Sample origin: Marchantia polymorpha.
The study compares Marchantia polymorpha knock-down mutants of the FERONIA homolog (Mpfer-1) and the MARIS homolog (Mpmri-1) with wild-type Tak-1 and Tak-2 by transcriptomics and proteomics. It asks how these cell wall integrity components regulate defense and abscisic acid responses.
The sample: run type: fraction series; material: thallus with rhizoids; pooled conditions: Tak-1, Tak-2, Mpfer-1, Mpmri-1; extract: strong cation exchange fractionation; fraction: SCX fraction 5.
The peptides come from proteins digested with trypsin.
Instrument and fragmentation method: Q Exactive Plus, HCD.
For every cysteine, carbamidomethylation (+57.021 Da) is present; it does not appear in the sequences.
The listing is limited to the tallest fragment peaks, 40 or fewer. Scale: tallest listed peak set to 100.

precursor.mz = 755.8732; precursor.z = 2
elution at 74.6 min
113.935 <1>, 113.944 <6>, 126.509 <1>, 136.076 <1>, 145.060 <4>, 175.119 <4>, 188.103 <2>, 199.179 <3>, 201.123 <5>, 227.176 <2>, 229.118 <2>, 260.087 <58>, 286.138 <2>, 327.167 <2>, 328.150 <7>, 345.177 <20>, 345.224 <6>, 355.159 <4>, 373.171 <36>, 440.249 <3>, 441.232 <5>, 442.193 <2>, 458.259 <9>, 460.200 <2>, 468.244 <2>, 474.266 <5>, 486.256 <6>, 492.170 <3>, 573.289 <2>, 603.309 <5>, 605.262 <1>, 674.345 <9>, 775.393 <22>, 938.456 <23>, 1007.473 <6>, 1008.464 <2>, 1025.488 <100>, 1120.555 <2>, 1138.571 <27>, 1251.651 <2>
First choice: SGDLISYTAEEGIR (confidence 99%)
PTMs: none | Calculated mass: 1509.7311 Da | Error: +0.5 ppm | Share of listed intensity explained: 91% | Backbone bonds with an ion: 11 of 13 | Residues whose order the peaks leave open: S1-G2, G12-I13
What each peak is:
immonium Y 136.076
b2 145.060
y1 175.119
int. LI-CO 199.179
int. IS 201.123
int. LI 227.176
int. DL 229.118
b3 260.087
int. GDL 286.138
a4 345.177
y3 345.224
b4-H2O 355.159
b4 373.171
a5 458.259
b5-H2O 468.244
y4 474.266
b5 486.256
b6 573.289
y5 603.309
y6 674.345
y7 775.393
y8 938.456
y9-H2O 1007.473
y9-NH3 1008.464
y9 1025.488
y10-H2O 1120.555
y10 1138.571
y11 1251.651